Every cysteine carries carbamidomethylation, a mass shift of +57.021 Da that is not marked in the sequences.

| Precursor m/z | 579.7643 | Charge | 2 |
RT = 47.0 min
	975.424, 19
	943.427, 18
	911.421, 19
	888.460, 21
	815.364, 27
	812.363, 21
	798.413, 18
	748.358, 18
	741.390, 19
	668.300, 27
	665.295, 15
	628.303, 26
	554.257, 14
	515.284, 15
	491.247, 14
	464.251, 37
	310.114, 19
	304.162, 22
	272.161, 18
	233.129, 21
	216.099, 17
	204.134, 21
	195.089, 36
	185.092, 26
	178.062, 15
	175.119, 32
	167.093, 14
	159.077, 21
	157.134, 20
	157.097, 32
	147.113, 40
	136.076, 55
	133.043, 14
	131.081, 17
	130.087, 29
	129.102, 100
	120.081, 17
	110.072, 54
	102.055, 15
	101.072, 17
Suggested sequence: GHDWGAAPYGK
How sure: 0.90
Alternative assignments: none close
Modified residues: none
Monoisotopic mass: 1157.5254 Da
Error: -9.8 ppm
Backbone bonds with an ion: 5 of 10
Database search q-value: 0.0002
Observed mass: 1157.514 Da
Order taken from the database: G1-H2, W4-A7, P8-Y9
Identified fragments: y1-H2O = 129.102, immonium Y = 136.076, immonium H = 110.072, y1 = 147.113, y4 = 464.251, b2 = 195.089, y1-NH3 = 130.087, y2 = 204.134, b3 = 310.114, a2 = 167.093

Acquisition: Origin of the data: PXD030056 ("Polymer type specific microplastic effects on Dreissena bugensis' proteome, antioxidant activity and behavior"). The sample under study is from Dreissena rostriformis bugensis. The sample: material: digestive gland. The protein sample was treated with trypsin for digestion. The mass spectrometer used for acquisition was Q Exactive HF-X.